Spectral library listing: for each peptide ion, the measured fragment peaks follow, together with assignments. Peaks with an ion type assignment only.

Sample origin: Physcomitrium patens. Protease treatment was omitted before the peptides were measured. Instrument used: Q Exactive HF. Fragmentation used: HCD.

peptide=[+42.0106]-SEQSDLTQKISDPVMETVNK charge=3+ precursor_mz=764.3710
BEGIN PEAKS
169.133[17] <internal PV-CO>
197.128[11] <internal PV>
230.113[6] <internal TQ>
240.098[21] <internal EQ-H2O>
241.082[36] <b2-H2O>
257.161[5] <internal QK>
258.109[20] <internal EQ>
259.093[8] <b2>
261.156[20] <y2>
312.156[5] <internal DPV>
358.209[10] <internal TQK>
360.224[6] <y3>
369.141[9] <b3-H2O>
387.151[21] <b3>
399.188[5] <internal SDPV>
444.246[6] <y4-NH3>
456.173[6] <b4-H2O>
457.215[5] <internal PVME>
459.242[52] <y8^2>
461.272[20] <y4>
474.183[13] <b4>
530.252[7] <b9^2>
571.200[10] <b5-H2O>
572.304[6] <y5-H2O>
589.211[18] <b5>
590.315[18] <y5>
630.308[6] <b11^2>
680.861[5] <y12^2>
702.295[15] <b6>
721.356[60] <y6>
785.333[15] <b7-H2O>
795.414[19] <y14^2>
803.343[20] <b7>
820.424[16] <y7>
851.954[10] <y15^2>
909.469[16] <y16^2>
913.391[6] <b8-H2O>
917.477[100] <y8>
943.980[8] <y17-H2O^2>
952.986[37] <y17^2>
1008.505[12] <y18-NH3^2>
1017.016[11] <y18^2>
1032.504[33] <y9>
1119.536[65] <y10>
1172.580[14] <b10>
1232.619[17] <y11>
1356.635[5] <b12-H2O>
1357.623[7] <b12-NH3>
1360.719[5] <y12>
1374.638[32] <b12>
END PEAKS
Confidence in the match: 99%

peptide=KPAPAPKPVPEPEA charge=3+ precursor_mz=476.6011
BEGIN PEAKS
201.087[11] <y2-H2O>
219.098[3] <y2>
226.155[17] <b2>
279.182[3] <b3-H2O>
297.192[10] <b3>
298.140[13] <y3-H2O>
316.151[36] <y3>
394.246[4] <b4>
443.779[57] <b9^2>
453.198[5] <internal PEPE>
465.282[11] <b5>
547.822[7] <b11-H2O^2>
556.827[100] <b11^2>
590.368[3] <internal PAPKPV>
648.372[6] <internal PKPVPE>
669.874[3] <b13^2>
670.376[5] <b13^2 13C>
690.429[7] <b7>
886.550[18] <b9>
1112.645[5] <b11>
END PEAKS
Confidence in the match: 99%

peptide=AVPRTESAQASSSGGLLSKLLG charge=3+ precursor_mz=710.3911
BEGIN PEAKS
159.076[6] <internal SA>
171.113[14] <b2>
189.123[18] <y2>
201.123[5] <internal LS>
216.134[21] <internal SK>
329.218[9] <internal LSK>
430.302[6] <y4>
442.302[8] <internal LLSK>
470.746[15] <b9^2>
506.265[13] <b10^2>
517.335[14] <y5>
540.777[7] <b11-H2O^2>
549.783[7] <b11^2>
630.419[9] <y6>
656.318[5] <b14-H2O^2>
665.324[7] <b14^2>
693.835[13] <b15^2>
750.379[12] <b16^2>
750.878[12] <b16^2 13C>
782.512[5] <y8-H2O>
806.919[16] <b17^2>
812.427[20] <b8>
841.422[17] <b18-H2O^2>
850.436[20] <b18^2>
857.545[11] <y9>
914.483[16] <b19^2>
940.487[22] <b9>
944.580[10] <y10>
962.018[28] <b20-H2O^2>
971.024[100] <b20^2>
980.026[8] <y20^2>
1011.523[18] <b10>
1031.609[9] <y11>
1098.558[11] <b11>
1118.641[9] <y12>
1185.588[7] <b12>
1386.653[6] <b15>
1499.742[6] <b16>
1612.825[8] <b17>
END PEAKS
Confidence in the match: 99%

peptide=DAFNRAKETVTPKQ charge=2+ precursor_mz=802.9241
BEGIN PEAKS
147.076[5] <y1>
226.155[73] <internal PK>
275.172[13] <y2>
327.203[10] <internal TPK>
354.214[2] <y3-H2O>
355.198[2] <y3-NH3>
372.225[95] <y3>
473.273[27] <y4>
572.340[3] <y5>
604.286[3] <b5>
608.310[2] <b11-H2O^2>
617.315[3] <b11^2>
656.836[3] <b12-H2O^2>
665.841[5] <b12^2>
673.388[9] <y6>
675.323[3] <b6>
720.885[6] <b13-H2O^2>
729.890[57] <b13^2>
736.899[3] <y13-NH3^2>
745.411[25] <y13^2>
785.411[7] <b7-H2O>
793.920[26] <precursor-H2O^2>
794.416[57] <precursor-NH3^2>
930.528[2] <y8>
932.458[13] <b8>
1001.559[3] <y9>
1033.506[5] <b9>
1104.581[8] <a10>
1115.554[2] <b10-NH3>
1132.575[31] <b10>
1205.627[13] <a11>
1215.612[40] <b11-H2O>
1233.623[100] <b11>
END PEAKS
Confidence in the match: 99%

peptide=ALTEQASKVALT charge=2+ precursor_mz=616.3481
BEGIN PEAKS
120.065[30] <y1>
157.134[51] <a2>
185.129[58] <b2>
203.103[11] <internal TE-CO>
213.087[7] <internal TE-H2O>
215.139[25] <y2-H2O>
231.098[23] <internal TE>
233.150[48] <y2>
268.166[15] <b3-H2O>
286.177[34] <b3>
359.157[14] <internal TEQ>
386.240[8] <internal ASKV>
397.209[19] <b4-H2O>
400.238[8] <y8-H2O^2>
412.292[9] <internal KVAL>
430.194[10] <internal TEQA>
455.754[8] <b9-H2O^2>
464.759[23] <b9^2>
491.272[8] <b10-H2O^2>
500.279[9] <b10^2>
515.284[15] <y10-H2O^2>
531.352[7] <y5>
543.280[10] <b5>
596.305[9] <b6-H2O>
607.344[20] <precursor-H2O^2>
607.833[14] <precursor-NH3^2>
614.315[14] <b6>
618.383[28] <y6>
683.336[7] <b7-H2O>
689.420[37] <y7>
701.348[13] <b7>
799.467[8] <y8-H2O>
800.453[17] <y8-NH3>
817.478[29] <y8>
829.442[36] <b8>
910.499[12] <b9-H2O>
911.490[7] <b9-NH3>
928.510[66] <b9>
946.521[18] <y9>
981.537[13] <b10-H2O>
999.547[100] <b10>
1047.567[25] <y10>
1112.630[11] <b11>
END PEAKS
Confidence in the match: 99%